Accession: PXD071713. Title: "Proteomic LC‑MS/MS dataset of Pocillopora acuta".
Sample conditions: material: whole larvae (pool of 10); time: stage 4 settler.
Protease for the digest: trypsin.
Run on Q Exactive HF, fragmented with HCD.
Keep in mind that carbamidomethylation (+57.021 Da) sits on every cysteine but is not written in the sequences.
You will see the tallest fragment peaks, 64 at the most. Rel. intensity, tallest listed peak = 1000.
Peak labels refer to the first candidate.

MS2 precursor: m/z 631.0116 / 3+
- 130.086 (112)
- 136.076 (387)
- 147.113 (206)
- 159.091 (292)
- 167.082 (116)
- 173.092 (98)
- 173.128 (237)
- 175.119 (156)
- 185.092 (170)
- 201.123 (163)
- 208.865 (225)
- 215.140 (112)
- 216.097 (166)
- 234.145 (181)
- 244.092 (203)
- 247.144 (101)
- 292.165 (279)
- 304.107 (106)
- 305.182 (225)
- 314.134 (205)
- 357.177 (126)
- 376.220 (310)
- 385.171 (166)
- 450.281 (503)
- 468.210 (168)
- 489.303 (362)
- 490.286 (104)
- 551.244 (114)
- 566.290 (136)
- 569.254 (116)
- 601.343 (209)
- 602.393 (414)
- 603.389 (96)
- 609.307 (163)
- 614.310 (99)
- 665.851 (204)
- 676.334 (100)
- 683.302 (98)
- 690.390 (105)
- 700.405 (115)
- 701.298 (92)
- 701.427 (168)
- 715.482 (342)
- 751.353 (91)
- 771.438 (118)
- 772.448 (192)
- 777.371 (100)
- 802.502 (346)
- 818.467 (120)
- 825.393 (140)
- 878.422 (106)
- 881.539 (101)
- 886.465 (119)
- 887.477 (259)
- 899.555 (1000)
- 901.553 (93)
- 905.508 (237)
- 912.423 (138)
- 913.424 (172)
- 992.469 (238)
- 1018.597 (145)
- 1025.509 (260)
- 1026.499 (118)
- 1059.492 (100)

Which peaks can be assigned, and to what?
ion	m/z
y1	147.113
y2	234.145
y3	305.182
y4	376.220
y5	489.303
y6	602.393
y8	802.502
y9	899.555
y9²⁺	450.281
b2	292.165
b6	676.334
b7	777.371
b8	878.422
b9	992.469
y1-NH3	130.086
y9-H2O	881.539
PS-H2O internal	167.082
AT internal	173.092
SL-CO internal	173.128
PS internal	185.092
SL internal	201.123
TN internal	216.097
PTD internal	314.134
PTDA internal	385.171
imm Y	136.076

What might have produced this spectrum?
YKPTDATTNPSLLLAASK
How sure: firm, 99%

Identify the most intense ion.
The ion y9 accounts for m/z 899.555: the last 9 residues (PSLLLAASK), charge 1+.

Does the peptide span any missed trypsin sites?
Zero.

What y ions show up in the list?
y1, y2, y3, y4, y5, y6, y8 and y9.

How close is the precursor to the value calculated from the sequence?
The calculated m/z comes out at 631.0106, for an error of +1.7 ppm.